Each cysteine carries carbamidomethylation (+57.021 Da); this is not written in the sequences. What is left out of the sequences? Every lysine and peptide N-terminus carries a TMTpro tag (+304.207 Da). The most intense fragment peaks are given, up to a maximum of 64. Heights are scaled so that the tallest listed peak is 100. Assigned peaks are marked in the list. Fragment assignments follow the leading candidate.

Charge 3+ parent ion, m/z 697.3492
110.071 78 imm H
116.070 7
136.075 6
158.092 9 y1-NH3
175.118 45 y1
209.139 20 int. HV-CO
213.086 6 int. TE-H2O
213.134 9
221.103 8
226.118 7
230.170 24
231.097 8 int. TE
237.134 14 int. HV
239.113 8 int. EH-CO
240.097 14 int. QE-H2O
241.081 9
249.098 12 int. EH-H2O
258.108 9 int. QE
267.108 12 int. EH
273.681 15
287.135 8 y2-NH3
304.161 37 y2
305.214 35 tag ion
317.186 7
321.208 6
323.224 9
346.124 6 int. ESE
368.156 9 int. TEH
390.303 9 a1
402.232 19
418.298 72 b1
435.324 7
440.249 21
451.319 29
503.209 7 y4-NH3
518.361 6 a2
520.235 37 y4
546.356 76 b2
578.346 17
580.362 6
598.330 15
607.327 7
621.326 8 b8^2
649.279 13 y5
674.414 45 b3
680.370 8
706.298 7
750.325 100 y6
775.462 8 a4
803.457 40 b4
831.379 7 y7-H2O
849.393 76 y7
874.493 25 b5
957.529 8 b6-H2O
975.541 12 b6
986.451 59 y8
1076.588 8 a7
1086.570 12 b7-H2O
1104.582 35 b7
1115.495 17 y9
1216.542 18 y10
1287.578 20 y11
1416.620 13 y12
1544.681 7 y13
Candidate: LQQEATEHVTESEER (very strong)
Mods: only the fixed ones; Molecular formula: C80[13C]7H141N23[15N]2O34; Explained intensity: 81%; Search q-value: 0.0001; Protein match: EMILIN-1 (Emilin1, Q99K41); Species: Mus musculus; Order not shown by the fragments: S12-E13

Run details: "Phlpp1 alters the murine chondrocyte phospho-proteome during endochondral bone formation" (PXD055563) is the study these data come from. Sample from Mus musculus. Sample details: material: chondrocytes; extract: total protein (unenriched); fraction: 10. Protease for the digest: trypsin. Instrument used: Orbitrap Fusion Lumos.